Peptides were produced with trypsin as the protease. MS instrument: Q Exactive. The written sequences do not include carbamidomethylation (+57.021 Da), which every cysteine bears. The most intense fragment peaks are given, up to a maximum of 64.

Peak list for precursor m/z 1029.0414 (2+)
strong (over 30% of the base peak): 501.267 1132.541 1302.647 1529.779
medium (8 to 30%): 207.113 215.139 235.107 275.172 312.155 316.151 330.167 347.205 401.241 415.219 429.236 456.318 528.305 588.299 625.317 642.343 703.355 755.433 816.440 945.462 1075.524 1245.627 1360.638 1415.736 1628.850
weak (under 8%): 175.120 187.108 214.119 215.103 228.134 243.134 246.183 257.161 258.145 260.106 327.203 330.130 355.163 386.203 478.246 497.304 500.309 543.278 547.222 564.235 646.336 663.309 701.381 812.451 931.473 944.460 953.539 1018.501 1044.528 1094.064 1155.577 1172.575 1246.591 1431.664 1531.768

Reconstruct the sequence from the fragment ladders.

Precursor record: m/z 1029.0414 | charge 2+ | neutral mass 2056.068 Da.

y ladder as read from the C-terminus, with water plus a proton (19.018) as the base:
y1 175.120: +156.102 = R
y3 347.205: +172.085 = tentatively A + T, order unknown
y4 478.246: +131.041 = M
y6 646.336: +168.090 = tentatively A + P, order unknown
y7 703.355: +57.019 = G
y8 816.440: +113.085 = L/I
y9 931.473: +115.033 = D
y10 1018.501: +87.028 = S
y11 1075.524: +57.023 = G
y12 1132.541: +57.017 = G
y13 1245.627: +113.086 = L/I
y14 1302.647: +57.020 = G
y15 1415.736: +113.089 = L/I
y16 1529.779: +114.043 = N
y17 1628.850: +99.071 = V
Difference between MH+ and the last y ion: 428.23 = residues not identified by this step

Here is the b series, read from the N-terminus and starting from a proton (1.007):
b2 215.139: +214.132 = tentatively L/I + T, order unknown
b3 330.167: +115.028 = D
b4 429.236: +99.069 = V
b5 528.305: +99.069 = V
b6 642.343: +114.038 = N
b7 755.433: +113.090 = L/I
b8 812.451: +57.018 = G

Together the steps give [214.132]DVVNLGLGGSDLG[168.090]M[172.085]R, with each open stretch written as its mass. Read L as L or I.

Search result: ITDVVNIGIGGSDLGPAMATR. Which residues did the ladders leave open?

- IT: calculated 214.132, observed 214.132
- PA: calculated 168.090, observed 168.090
- AT: calculated 172.085, observed 172.085
Total: 2056.062 Da calculated, 2056.068 Da from the precursor.

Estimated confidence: 99%
Peak identities:
y1 175.120
int(DV-CO) 187.108
int(VN) 214.119
int(DV) 215.103
b2 215.139
int(NI) 228.134
b3-H2O 312.155
int(TDV) 316.151
int(VNI) 327.203
b3 330.167
y3 347.205
a4 401.241
int(TDVV) 415.219
b4 429.236
y4 478.246
a5 500.309
b5 528.305
b6-NH3 625.317
b6 642.343
y6 646.336
y7 703.355
b7 755.433
b8 812.451
y8 816.440
y9 931.473
y10 1018.501
y11 1075.524
y12 1132.541
y13 1245.627
y14 1302.647
y15 1415.736
y16 1529.779
y17 1628.850